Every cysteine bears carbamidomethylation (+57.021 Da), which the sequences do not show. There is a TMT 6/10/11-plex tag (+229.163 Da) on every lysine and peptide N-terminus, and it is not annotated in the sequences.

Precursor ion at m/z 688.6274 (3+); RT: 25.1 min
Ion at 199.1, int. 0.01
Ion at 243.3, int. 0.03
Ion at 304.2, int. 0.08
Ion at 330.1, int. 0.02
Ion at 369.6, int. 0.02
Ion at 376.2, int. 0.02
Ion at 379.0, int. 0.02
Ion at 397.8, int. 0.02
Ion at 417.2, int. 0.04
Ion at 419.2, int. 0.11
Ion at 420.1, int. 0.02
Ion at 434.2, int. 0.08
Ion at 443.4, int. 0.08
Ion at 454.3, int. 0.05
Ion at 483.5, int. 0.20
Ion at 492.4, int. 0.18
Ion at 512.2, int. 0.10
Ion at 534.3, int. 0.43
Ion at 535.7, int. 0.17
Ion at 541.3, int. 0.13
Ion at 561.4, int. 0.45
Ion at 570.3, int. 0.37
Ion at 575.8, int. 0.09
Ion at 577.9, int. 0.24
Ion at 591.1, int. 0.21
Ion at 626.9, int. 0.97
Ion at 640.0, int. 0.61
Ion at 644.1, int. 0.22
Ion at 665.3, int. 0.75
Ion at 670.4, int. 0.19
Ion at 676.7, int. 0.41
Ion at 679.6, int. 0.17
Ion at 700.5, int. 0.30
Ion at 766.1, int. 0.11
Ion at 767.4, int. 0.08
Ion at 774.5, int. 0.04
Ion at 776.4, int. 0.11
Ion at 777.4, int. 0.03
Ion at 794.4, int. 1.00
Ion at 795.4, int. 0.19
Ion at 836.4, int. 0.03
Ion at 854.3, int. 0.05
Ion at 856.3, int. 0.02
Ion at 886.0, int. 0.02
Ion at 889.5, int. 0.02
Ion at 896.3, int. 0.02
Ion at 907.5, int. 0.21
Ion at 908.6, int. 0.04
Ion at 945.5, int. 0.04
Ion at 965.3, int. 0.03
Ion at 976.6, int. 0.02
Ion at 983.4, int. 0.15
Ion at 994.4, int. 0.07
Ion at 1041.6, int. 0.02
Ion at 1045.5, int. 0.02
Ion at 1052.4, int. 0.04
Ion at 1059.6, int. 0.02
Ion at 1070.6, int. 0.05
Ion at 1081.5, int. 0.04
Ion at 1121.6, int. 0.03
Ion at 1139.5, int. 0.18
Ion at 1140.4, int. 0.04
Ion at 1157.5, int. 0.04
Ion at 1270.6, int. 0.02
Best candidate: QLS[+79.9663]ESESSLEMDDER
Confidence: 0.95
Also possible: n/a
Modifications: phosphorylation on S3
Molecular formula: C76[13C]4H132N20[15N]O38PS
Theoretical neutral mass: 2062.8605 Da
Mass error: -0.1 ppm
Bond coverage: 10 of 14
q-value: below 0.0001
Protein: Coiled-coil domain-containing protein 6 (CCDC6, Q16204)
Residues: 321-335
Taxon: Homo sapiens
Precursor neutral mass: 2062.860 Da
Annotation: 304.2 (y2+), 397.8 (y6++), 419.2 (y3+), 420.1 (y3+ 13C), 443.4 (a2+), 492.4 (b6++), 534.3 (y4+), 535.7 (b7++), 541.3 (y9++), 570.3 (b8-H2O++), 626.9 (b9-H2O++), 665.3 (y5+), 700.5 (b10++), 766.1 (b11++), 767.4 (b4+), 774.5 (b12-H3PO4++), 776.4 (y6-H2O+), 794.4 (y6+), 795.4 (y6+ 13C), 836.4 (b5-H2O+), 907.5 (y7+), 908.6 (y7+ 13C), 945.5 (b14++), 983.4 (b6+), 994.4 (y8+), 1052.4 (b7-H2O+), 1059.6 (b8-H3PO4+), 1070.6 (b7+), 1081.5 (y9+), 1139.5 (b8-H2O+), 1140.4 (b8-H2O+ 13C), 1157.5 (b8+), 1270.6 (b9+)

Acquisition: Organism: Homo sapiens. The study asks which protein expression and phosphorylation changes follow microtubule depolymerization by vincristine in G1-phase primary acute lymphoblastic leukemia cells. Elutriated G1 cells were treated with vehicle or vincristine for 12 h, with or without palbociclib pretreatment to block death induction, in biological triplicate and measured by TMT-multiplexed phosphoproteomics and total proteomics. Experimental condition: strain: ALL-5 primary acute lymphoblastic leukemia cells; material: cells (G1 phase, elutriated); health: acute lymphoblastic leukemia; medium: Iscove's Modified Dulbecco's Medium with supplements; extract: phosphopeptide enriched (TiO2 and Fe-NTA). Peptides were generated by digestion with trypsin. Instrument of acquisition: Orbitrap Fusion Lumos. Fragments were measured at unit resolution, so match them within 0.5 m/z.